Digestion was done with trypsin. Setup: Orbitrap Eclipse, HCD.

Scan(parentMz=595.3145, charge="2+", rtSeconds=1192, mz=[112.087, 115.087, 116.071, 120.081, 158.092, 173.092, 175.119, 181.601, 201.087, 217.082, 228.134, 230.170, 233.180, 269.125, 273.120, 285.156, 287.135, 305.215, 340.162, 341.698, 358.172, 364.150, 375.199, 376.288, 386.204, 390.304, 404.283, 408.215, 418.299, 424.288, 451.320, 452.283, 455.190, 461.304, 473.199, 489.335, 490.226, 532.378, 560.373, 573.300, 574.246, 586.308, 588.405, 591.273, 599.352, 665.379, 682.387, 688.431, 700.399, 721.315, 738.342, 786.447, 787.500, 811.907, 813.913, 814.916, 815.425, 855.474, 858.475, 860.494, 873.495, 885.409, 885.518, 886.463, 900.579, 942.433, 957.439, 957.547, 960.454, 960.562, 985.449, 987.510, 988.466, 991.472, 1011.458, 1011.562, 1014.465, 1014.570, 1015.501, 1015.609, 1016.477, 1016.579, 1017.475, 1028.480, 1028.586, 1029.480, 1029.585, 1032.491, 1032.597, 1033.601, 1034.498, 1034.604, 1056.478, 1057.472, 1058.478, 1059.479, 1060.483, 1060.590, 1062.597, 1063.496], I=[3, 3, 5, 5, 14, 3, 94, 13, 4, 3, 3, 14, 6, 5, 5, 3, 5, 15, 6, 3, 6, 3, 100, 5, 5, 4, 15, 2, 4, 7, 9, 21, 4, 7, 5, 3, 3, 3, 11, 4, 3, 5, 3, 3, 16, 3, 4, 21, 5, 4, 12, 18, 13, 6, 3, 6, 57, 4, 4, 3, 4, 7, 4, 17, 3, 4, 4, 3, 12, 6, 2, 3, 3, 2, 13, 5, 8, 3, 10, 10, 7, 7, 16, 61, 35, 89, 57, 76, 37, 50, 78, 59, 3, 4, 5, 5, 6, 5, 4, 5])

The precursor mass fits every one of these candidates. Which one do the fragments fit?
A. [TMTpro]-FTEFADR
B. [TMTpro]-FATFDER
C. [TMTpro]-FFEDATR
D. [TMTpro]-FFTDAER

Candidate D. How many b and y ions match? 4 for A, 5 for B, 6 for C and 11 for D.

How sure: 99%
Peaks accounted for:
112.087,Imm-R-NH3
120.081,Imm-F
158.092,y1-NH3
175.119,y1
287.135,y2-NH3
305.215,tag ion
358.172,y3-NH3
364.150,internal-FTD
375.199,y3
424.288,a1
452.283,b1
473.199,y4-NH3
490.226,y4
574.246,y5-NH3
586.308,prec-H2O(2+)
591.273,y5
599.352,b2
682.387,b3-H2O
700.399,b3
721.315,y6-NH3
738.342,y6
815.425,b4
886.463,b5
987.510,a6
1015.501,b6